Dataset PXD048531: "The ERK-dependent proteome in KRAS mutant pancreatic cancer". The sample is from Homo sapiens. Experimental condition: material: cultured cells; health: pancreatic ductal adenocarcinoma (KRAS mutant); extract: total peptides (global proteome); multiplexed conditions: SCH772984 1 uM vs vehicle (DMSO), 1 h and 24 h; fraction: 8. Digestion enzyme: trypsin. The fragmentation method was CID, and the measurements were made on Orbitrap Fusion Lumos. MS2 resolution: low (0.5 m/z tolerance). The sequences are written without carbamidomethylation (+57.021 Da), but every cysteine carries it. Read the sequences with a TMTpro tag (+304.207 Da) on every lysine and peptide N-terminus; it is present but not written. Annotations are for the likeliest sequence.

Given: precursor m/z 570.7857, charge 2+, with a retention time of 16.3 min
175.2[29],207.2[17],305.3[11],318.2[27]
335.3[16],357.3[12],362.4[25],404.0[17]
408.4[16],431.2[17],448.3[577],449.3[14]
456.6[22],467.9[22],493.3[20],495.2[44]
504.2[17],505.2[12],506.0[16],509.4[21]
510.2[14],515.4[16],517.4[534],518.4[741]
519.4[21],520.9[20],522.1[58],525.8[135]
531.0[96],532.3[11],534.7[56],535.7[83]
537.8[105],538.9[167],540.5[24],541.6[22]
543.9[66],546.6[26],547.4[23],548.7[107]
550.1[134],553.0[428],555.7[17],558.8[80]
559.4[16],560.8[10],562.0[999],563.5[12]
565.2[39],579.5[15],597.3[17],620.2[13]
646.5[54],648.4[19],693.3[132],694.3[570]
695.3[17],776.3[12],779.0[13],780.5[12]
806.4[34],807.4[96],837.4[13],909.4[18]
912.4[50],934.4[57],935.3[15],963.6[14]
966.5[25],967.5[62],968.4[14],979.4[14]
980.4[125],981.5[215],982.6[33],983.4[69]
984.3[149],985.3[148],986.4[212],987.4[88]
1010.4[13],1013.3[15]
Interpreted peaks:
495.2: y4
362.4: b1
518.4: b3
646.5: b4
806.4: b5
934.4: b6
318.2: y3-NH3
562.0: prec-H2O++
519.4: b3 M+1
935.3: b6 M+1
Sequence: GGVQCQTS - 0.95
Formula: C39[13C]7H78N12[15N]2O17S | Calculated monoisotopic mass: 1139.5566 Da | Error: +0.2 ppm | Bond coverage: 5 of 7 | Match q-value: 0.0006 | Protein's organism: Homo sapiens | Neutral mass: 1139.557 Da | Order not fixed by the main ion series: G2-V3, T7-S8